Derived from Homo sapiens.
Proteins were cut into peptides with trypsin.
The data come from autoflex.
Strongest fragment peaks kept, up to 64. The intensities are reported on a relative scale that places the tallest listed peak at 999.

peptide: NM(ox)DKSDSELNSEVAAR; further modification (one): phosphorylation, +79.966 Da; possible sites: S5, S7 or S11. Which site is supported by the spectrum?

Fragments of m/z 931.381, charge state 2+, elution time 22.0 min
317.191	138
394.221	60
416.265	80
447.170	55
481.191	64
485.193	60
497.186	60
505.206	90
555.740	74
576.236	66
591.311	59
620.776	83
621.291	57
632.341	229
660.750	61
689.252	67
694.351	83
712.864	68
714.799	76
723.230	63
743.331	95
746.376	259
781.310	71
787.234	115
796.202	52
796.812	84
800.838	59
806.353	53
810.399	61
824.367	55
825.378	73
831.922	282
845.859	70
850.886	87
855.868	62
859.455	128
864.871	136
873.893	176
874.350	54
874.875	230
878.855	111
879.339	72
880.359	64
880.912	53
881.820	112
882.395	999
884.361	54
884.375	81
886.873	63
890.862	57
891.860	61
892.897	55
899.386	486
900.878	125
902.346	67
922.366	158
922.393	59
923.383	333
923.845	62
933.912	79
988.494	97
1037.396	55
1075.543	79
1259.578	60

The modified site is S5, giving NM(ox)DKS(ph)DSELNSEVAAR. S5 fits b6+ at 787.234 and y10+ at 1075.543; the alternative, S7, fails to. Placement on S5 fits y6+ at 632.341, y7+ at 746.376 and y8+ at 859.455; placement on S11 does not.

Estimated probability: 0.95
Peaks accounted for: 317.191: y3+; 416.265: y4+; 505.206: b4+; 632.341: y6+; 689.252: b6-H3PO4+; 694.351: y13-H3PO4++; 723.230: b6-CH4SO+; 743.331: y13++; 746.376: y7+; 787.234: b6+; 800.838: y14++; 825.378: y15-H3PO4++; 859.455: y8+; 874.350: y15++; 882.395: parent-H3PO4++; 899.386: parent-CH4SO++; 922.393: parent-H2O++; 988.494: y9+; 1075.543: y10+; 1259.578: y12-H3PO4+